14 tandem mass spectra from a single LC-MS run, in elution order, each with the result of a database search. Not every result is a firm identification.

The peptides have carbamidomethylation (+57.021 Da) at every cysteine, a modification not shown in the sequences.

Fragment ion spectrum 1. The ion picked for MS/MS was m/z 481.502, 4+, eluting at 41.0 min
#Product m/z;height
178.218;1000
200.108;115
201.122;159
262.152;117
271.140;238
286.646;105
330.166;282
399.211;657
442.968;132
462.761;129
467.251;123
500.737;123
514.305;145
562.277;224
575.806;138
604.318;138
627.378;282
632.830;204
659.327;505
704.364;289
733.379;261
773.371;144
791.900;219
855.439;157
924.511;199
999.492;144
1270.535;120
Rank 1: VK(+114.04)TDRPLPENPYHSR
ID confidence: fairly confident, 90%
Backbone bonds with an ion: 6 of 14; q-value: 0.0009; Species: Homo sapiens; Measured neutral mass: 1921.979 Da
Fragment matches: y(2) = 262.15, y(3) = 399.21, y(3)^2 = 200.11, y(4) = 562.28, y(5) = 659.33, y(5)^2 = 330.17, y(6) = 773.37, b(7) = 924.51, b(7)^2 = 462.76, b(9)^2 = 575.81, b(10)^2 = 632.83

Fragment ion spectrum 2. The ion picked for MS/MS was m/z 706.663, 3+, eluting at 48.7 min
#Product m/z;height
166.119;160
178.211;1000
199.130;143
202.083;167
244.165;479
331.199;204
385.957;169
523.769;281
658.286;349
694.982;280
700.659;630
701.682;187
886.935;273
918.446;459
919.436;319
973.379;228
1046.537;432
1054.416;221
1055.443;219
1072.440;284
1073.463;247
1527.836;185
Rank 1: GGSGSHNW(+31.99)GTVKDELTESPK
ID confidence: doubtful, 35%
Not ruled out: other [leaning, 65%]
Measured neutral mass: 2116.967 Da
Fragment matches: y(2) = 244.17, y(3) = 331.20, y(8) = 918.45, y(9) = 1046.54, y(9)^2 = 523.77, y(15)^2 = 886.94, b(3) = 202.08, b(10) = 973.38, b(11) = 1072.44, b(13)^2 = 658.29, b(11)-H2O = 1054.42, prec-H2O^3 = 700.66

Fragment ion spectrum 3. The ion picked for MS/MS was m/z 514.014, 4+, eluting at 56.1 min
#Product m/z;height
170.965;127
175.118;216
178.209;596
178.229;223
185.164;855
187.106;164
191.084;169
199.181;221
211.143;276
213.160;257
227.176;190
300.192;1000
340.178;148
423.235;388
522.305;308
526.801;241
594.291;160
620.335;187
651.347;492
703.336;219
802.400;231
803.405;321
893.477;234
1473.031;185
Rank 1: VISMQK(+114.04)GGNMK(+114.04)EVFTR
ID confidence: doubtful, 35%
Not ruled out: other [leaning, 65%]
Measured neutral mass: 2052.027 Da
Fragment matches: y(1) = 175.12, y(3) = 423.24, y(4) = 522.31, y(5) = 651.35, y(6) = 893.48, b(2) = 213.16, b(3) = 300.19, a(2) = 185.16

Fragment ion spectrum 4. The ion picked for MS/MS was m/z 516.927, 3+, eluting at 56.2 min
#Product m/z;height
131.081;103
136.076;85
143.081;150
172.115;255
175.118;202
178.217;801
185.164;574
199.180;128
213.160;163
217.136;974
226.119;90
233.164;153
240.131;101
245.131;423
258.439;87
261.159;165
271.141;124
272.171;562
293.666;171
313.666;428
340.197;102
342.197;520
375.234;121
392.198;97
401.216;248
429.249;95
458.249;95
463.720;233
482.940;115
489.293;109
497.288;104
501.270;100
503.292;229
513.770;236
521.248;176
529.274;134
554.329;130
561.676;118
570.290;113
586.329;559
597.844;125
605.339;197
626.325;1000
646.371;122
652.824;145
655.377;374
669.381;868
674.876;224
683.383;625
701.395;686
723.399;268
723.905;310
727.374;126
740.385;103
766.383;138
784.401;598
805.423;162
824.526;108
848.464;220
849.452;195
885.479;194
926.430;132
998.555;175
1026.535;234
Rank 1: MLFMK(+114.04)GTPQEPR
ID confidence: confident, 99%
Backbone bonds with an ion: 10 of 11; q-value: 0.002; Species: Homo sapiens; Measured neutral mass: 1547.759 Da
Fragment matches: y(1) = 175.12, y(2) = 272.17, y(3) = 401.22, y(4) = 529.27, y(5) = 626.33, y(5)^2 = 313.67, y(6) = 727.37, y(7) = 784.40, y(8) = 1026.54, y(8)^2 = 513.77, y(10)^2 = 652.82, b(2) = 245.13, b(3) = 392.20, y(7)-H2O = 766.38, y(9)-H2O^2 = 570.29, a(2) = 217.14

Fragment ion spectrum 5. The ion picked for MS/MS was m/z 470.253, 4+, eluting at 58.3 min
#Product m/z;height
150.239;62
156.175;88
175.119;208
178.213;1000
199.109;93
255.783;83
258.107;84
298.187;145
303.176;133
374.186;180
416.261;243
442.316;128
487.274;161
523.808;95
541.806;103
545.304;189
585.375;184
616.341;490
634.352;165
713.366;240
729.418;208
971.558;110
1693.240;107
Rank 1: K(+114.04)MIYEQK(+114.04)IAELQR
ID confidence: fairly confident, 90%
Backbone bonds with an ion: 9 of 12; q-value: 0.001; Species: Homo sapiens; Measured neutral mass: 1876.983 Da
Fragment matches: y(1) = 175.12, y(2) = 303.18, y(3) = 416.26, y(4) = 545.30, y(5) = 616.34, y(6) = 729.42, y(7) = 971.56, b(2) = 374.19, b(3) = 487.27, y(8)-NH3^2 = 541.81, int(EQ) = 258.11

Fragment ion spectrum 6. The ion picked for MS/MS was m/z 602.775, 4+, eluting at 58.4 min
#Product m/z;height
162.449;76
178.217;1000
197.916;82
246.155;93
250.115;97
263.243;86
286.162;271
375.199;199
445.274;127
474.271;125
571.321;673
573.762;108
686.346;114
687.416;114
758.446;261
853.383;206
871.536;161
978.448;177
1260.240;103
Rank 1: K(+114.04)FYDANYDGK(+114.04)EYDPVEAR
ID confidence: doubtful, 35%
Not ruled out: other [leaning, 65%]
Measured neutral mass: 2407.071 Da
Fragment matches: y(2) = 246.16, y(3) = 375.20, y(4) = 474.27, y(5) = 571.32, y(5)^2 = 286.16, y(6) = 686.35, y(8) = 978.45, b(6) = 853.38

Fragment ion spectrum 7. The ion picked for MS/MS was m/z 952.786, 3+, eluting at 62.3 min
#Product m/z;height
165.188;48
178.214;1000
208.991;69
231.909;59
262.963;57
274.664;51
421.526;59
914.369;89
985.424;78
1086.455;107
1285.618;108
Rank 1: GTQPVGSLELK(+114.04)SACQVTAGGSSQCYR picked at isotope +1
ID confidence: tentative, 60%
Not ruled out: other [tentative, 40%]
Measured neutral mass: 2855.336 Da (M+1 peak)
Fragment matches: y(8) = 914.37, y(9) = 985.42, y(10) = 1086.46

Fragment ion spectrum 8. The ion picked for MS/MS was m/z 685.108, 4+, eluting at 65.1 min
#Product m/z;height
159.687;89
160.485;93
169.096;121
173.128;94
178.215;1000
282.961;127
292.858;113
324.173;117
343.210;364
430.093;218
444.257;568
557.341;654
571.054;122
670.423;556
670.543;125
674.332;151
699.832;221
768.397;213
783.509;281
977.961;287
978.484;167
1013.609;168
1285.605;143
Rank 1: GDK(+114.04)ADK(+114.04)ASASAPAPASATEILLTPAR
ID confidence: doubtful, 30%
Not ruled out: other [leaning, 70%]
Measured neutral mass: 2736.403 Da
Fragment matches: y(3) = 343.21, y(4) = 444.26, y(5) = 557.34, y(6) = 670.42, y(7) = 783.51, y(9) = 1013.61, b(13)^2 = 699.83, b(19)^2 = 977.96, int(AP) = 169.10

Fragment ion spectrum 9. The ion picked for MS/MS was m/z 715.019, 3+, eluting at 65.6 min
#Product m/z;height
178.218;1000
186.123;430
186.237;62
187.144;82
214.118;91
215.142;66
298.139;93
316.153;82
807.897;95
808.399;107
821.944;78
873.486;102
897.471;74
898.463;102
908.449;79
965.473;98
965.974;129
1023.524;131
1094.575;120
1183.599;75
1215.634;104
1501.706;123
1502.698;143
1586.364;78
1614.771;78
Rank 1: no peptide assigned
Measured neutral mass: 2142.035 Da

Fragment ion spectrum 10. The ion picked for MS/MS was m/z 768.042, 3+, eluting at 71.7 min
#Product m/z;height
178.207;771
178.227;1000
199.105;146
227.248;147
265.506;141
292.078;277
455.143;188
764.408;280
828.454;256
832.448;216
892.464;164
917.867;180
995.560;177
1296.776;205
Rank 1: MCYAIIQAESK(+114.04)QAGQSVFR picked at isotope +1
ID confidence: tentative, 60%
Not ruled out: other [tentative, 40%]
Measured neutral mass: 2301.104 Da (M+1 peak)
Fragment matches: y(7) = 764.41, y(8) = 892.46, b(2) = 292.08, b(3) = 455.14

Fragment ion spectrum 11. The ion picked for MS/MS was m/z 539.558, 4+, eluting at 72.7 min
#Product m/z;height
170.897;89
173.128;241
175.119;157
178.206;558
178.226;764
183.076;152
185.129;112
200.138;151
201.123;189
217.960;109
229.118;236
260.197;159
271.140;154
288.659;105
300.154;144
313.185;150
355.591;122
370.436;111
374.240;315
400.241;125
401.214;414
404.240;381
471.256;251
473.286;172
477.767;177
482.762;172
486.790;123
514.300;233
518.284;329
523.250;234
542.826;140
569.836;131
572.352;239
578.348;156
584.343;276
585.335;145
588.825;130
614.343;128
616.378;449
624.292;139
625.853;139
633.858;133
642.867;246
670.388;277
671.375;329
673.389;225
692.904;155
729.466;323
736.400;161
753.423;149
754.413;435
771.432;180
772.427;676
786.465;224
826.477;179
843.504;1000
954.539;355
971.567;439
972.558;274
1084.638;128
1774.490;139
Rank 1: IK(+114.04)DLSTVEALQNLK(+114.04)NLK
ID confidence: fairly confident, 90%
Backbone bonds with an ion: 13 of 16; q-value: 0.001; Species: Homo sapiens; Measured neutral mass: 2154.203 Da
Fragment matches: y(2) = 260.20, y(3) = 374.24, y(4) = 616.38, y(5) = 729.47, y(6) = 843.50, y(7) = 971.57, y(8) = 1084.64, y(8)^2 = 542.83, y(9)^2 = 578.35, y(10)^2 = 642.87, b(3) = 471.26, b(4) = 584.34, b(5) = 671.38, b(6) = 772.43, y(6)-NH3 = 826.48, y(7)-NH3 = 954.54, y(7)-NH3^2 = 477.77, y(9)-NH3^2 = 569.84, y(10)-H2O^2 = 633.86, b(6)-H2O = 754.41, int(LS-CO) = 173.13, int(AL) = 185.13, int(LS) = 201.12, int(DL) = 229.12, int(VEA) = 300.15, int(ALQ) = 313.19

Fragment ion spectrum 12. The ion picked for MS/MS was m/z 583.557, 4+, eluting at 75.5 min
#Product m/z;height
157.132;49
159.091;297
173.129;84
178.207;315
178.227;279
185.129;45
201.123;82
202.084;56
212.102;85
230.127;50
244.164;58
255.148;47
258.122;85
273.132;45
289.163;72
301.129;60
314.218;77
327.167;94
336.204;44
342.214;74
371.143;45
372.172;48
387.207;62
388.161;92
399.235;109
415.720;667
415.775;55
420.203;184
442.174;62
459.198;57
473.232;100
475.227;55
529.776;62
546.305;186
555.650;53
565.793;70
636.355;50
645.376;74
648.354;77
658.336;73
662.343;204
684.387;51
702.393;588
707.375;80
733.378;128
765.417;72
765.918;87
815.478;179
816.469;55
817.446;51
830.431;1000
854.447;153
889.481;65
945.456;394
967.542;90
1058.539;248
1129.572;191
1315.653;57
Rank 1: K(+114.04)VGFVGISNWALDPAK(+114.04)MNR
ID confidence: fairly confident, 90%
Backbone bonds with an ion: 15 of 18; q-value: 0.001; Species: Homo sapiens; Measured neutral mass: 2330.199 Da
Fragment matches: y(2) = 289.16, y(3) = 420.20, y(4) = 662.34, y(5) = 733.38, y(6) = 830.43, y(6)^2 = 415.72, y(7) = 945.46, y(7)^2 = 473.23, y(8) = 1058.54, y(8)^2 = 529.78, y(9) = 1129.57, y(10) = 1315.65, y(10)^2 = 658.34, b(2) = 342.21, b(3) = 399.24, b(4) = 546.31, b(5) = 645.38, b(6) = 702.39, b(7) = 815.48, b(6)-H2O = 684.39, a(2) = 314.22, int(AL-CO) = 157.13, int(IS-CO) = 173.13, int(AL) = 185.13, int(IS) = 201.12, int(SN) = 202.08, int(WA-CO) = 230.13, int(WA) = 258.12, int(NW-CO) = 273.13, int(NW) = 301.13, int(SNW) = 388.16, int(SNWA) = 459.20, Imm-W = 159.09

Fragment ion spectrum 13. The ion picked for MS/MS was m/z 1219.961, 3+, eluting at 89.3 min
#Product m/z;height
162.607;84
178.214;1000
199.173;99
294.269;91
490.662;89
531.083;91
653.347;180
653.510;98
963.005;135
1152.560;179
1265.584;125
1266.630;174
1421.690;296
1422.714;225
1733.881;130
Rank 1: ESQLAHIK(+114.04)DEPPPLSPAPLTPATPSSLDPFFSR picked at isotope +1
ID confidence: tentative, 60%
Not ruled out: other [tentative, 40%]
Measured neutral mass: 3656.861 Da (M+1 peak)
Fragment matches: y(5) = 653.35, y(10) = 1152.56, y(13) = 1421.69, b(17)^2 = 963.01

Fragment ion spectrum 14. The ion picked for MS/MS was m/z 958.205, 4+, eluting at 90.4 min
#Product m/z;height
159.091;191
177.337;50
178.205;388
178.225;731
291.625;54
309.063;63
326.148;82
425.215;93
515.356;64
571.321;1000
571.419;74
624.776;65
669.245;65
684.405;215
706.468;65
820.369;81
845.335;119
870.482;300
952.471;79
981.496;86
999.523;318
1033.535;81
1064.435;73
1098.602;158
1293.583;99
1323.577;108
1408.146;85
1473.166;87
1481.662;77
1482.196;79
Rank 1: MSMK(+114.04)EVDEQMLNVQNK(+114.04)NSSYFVEWIPNNVK
ID confidence: doubtful, 35%
Not ruled out: other [leaning, 65%]
Measured neutral mass: 3828.791 Da
Fragment matches: y(5) = 571.32, y(6) = 684.41, y(7) = 870.48, y(8) = 999.52, y(9) = 1098.60, b(6) = 820.37, b(8) = 1064.44, int(PNN) = 326.15, int(PNNV) = 425.22, Imm-W = 159.09

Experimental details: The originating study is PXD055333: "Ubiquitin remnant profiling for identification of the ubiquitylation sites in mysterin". Source species: Homo sapiens. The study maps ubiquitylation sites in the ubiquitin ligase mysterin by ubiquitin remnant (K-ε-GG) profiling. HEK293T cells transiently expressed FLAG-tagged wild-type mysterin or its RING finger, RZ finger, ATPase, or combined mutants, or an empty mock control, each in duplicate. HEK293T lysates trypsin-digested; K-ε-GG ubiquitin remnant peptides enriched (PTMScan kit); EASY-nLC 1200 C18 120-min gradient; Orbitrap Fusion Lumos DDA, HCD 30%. Sample details: strain: HEK293T; material: cells; genotype: mysterin RZ finger mutant (H4509A) overexpression; extract: K-ε-GG ubiquitin remnant peptide enrichment. The sample was digested using trypsin. The peptide ions were fragmented by HCD; the mass spectrometer was Orbitrap Fusion Lumos.